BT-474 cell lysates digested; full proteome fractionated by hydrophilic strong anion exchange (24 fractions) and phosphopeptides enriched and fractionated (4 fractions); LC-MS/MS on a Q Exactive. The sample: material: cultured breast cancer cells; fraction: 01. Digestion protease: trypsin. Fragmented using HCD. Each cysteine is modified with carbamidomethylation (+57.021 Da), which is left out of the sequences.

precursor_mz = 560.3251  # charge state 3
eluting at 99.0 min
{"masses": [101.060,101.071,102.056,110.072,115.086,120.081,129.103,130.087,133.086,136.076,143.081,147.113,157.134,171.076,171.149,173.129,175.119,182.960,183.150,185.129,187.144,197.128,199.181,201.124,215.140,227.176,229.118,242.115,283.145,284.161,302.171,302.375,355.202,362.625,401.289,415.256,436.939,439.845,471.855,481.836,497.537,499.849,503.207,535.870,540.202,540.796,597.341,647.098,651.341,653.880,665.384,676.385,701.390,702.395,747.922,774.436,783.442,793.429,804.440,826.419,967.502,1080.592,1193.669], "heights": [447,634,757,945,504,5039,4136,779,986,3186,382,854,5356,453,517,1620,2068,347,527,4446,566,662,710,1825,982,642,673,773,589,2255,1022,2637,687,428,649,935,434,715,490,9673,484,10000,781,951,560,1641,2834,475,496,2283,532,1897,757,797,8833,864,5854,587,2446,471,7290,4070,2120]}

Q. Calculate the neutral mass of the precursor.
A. 1677.953 Da [(m/z − 1.00728) × 3].

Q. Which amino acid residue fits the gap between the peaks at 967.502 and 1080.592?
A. They sit 113.090 apart, and that matches leucine or isoleucine (L/I) (residue mass 113.084).

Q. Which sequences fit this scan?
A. IASTLLLYQELMRK
ID confidence: near certain

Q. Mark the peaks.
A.
  147.11 y1
  676.39 y5
  804.44 y6
  967.50 y7
  1080.59 y8
  540.80 y8++
  1193.67 y9
  597.34 y9++
  653.88 y10++
  747.92 y12++
  783.44 y13++
  185.13 b2
  129.10 y1-H2O
  130.09 y1-NH3
  774.44 y13-H2O++
  355.20 b4-H2O
  157.13 a2
  187.14 int(TL-CO)
  197.13 int(TL-H2O)
  199.18 int(LL-CO)
  215.14 int(TL)
  227.18 int(LL)
  284.16 int(STL-H2O)
  302.17 int(STL)
  415.26 int(STLL)
  101.07 immonium Q
  102.06 immonium E
  136.08 immonium Y